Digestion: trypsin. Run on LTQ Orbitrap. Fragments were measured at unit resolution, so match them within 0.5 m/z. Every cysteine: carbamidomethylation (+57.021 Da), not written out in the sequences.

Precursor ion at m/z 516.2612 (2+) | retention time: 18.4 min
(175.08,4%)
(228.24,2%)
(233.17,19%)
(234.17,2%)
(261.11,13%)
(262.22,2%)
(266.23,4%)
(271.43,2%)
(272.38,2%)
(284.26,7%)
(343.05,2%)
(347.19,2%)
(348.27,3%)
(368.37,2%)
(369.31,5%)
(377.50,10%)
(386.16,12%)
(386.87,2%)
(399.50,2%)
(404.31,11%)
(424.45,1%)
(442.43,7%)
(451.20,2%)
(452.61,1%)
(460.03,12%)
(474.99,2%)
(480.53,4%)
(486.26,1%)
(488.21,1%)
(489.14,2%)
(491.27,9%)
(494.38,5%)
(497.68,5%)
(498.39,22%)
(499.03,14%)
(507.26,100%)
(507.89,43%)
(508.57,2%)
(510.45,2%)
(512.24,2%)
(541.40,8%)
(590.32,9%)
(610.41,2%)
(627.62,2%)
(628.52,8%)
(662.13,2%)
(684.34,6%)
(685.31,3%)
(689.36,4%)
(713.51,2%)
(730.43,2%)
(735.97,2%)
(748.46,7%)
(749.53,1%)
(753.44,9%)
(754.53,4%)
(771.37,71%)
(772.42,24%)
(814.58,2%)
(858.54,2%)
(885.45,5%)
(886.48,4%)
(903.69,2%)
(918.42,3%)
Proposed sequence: LFSGDIDHK
Probability: 99%
Modifications: none
Chemical formula: C46H70N12O15
Error: -0.5 ppm
Matched intensity: 59%
Backbone bonds with an ion: 5 of 8
Observed mass: 1030.508 Da
Order taken from the database: G4-D7
Annotation: 507.26 precursor-H2O^2; 771.37 y7; 772.42 y7 13C; 233.17 a2; 261.11 b2; 386.16 y7^2; 460.03 y8^2; 753.44 y7-H2O; 748.46 b7; 284.26 y2; 684.34 y6; 494.38 y4-H2O; 885.45 b8; 266.23 y2-H2O; 754.53 y7-H2O 13C; 348.27 b3; 918.42 y8; 685.31 y6 13C; 730.43 b7-H2O; 749.53 b7 13C